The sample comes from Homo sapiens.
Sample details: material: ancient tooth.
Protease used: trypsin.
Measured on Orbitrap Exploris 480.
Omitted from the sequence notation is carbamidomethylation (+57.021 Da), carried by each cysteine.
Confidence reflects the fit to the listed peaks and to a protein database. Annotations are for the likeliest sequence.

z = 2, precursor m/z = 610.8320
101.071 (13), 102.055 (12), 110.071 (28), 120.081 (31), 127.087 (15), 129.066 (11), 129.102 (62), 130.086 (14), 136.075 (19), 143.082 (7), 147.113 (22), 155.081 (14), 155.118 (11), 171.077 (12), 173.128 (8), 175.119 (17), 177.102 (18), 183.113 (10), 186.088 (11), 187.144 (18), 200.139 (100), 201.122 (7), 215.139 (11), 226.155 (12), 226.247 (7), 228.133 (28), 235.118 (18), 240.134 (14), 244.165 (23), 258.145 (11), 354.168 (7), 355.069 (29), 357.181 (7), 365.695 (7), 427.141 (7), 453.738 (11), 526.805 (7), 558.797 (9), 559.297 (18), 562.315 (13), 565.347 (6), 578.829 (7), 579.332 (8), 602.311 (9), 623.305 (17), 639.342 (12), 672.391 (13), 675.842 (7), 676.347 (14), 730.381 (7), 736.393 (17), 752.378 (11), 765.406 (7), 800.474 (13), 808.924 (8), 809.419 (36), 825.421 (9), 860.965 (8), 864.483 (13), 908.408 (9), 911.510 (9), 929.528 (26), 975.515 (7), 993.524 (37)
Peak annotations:
y1 +K	147.113
y5	623.305
y6 +I	736.393
y7 +K	864.483
y8 +E	993.524
b2 +NI	228.133
b3 +E	357.181
y1-H2O	129.102
y1-NH3	130.086
y2-H2O	258.145
y6-CH4SO	672.391
y8-CH4SO	929.528
y8-H2O	975.515
a2	200.139
prec-CH4SO(2+)	578.829
prec-NH3(2+)	602.311
imm(E)	102.055
prec-CH4SO(2+) isotope	579.332
ID: NIEKISM(ox)LEK
Estimated probability: 99%
Molecular formula: C52H93N13O18S
Theoretical neutral mass: 1219.6482 Da
Precursor error: +1.0 ppm
Intensity explained: 41%
Bond coverage: 5 of 9
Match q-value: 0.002
Protein match: Prothrombin (F2, P00734)
Residues: 437-446
Neutral mass: 1219.649 Da